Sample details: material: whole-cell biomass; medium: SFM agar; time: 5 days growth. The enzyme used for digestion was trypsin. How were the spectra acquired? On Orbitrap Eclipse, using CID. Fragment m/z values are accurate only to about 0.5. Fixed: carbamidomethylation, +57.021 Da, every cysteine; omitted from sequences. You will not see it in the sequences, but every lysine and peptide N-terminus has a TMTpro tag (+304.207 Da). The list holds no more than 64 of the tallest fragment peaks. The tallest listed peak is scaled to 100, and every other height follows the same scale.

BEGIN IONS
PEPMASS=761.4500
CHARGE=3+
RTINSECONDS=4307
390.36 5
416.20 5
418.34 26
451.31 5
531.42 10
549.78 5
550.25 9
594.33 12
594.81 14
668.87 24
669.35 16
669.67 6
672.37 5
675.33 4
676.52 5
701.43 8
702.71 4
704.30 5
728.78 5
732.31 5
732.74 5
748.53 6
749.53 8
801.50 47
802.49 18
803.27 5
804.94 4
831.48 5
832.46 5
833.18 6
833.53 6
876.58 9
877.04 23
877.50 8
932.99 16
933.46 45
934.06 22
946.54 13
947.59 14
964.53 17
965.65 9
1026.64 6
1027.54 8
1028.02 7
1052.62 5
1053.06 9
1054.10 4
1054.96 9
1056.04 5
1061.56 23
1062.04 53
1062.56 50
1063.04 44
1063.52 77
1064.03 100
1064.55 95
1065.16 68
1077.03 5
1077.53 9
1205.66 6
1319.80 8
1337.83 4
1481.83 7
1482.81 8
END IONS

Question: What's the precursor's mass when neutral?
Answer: 2281.328 Da, i.e. (m/z − 1.00728) × 3.

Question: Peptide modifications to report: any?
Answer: The answer is no.

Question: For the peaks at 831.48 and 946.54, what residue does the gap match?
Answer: The gap equals 115.06 and corresponds to aspartate (D), which has a residue mass of 115.03.

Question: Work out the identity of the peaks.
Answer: y4 at 801.50; y5 +Y at 964.53; y6 +L at 1077.53; y9(2+) +STA at 668.87; y12(2+) +GVD at 804.94; y13(2+) +G at 833.18; y14(2+) +S at 876.58; y15(2+) +L at 933.46; b1 +I at 418.34; b2 +L at 531.42; b4 +SG at 675.33; b6 +GV at 831.48; b7 +D at 946.54; b10 +STA at 1205.66; b12 +LY at 1481.83; b15(2+) +PPK at 1054.96; y5-NH3 at 947.59; b10-H2O(2+) at 594.33; a1 at 390.36; y4 M+1 at 802.49; y5 M+1 at 965.65

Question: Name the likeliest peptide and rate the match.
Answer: ILSGGVDSTALYPPKR
Chance of being right: 0.99

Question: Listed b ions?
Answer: b1, b2, b4, b6, b7, b10, b12 and b15.

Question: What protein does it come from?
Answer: Transcription termination factor Rho (rho, A0A291QGB5), residues 534 to 549.

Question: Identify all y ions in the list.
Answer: y4, y5, y6, y9, y12, y13, y14 and y15.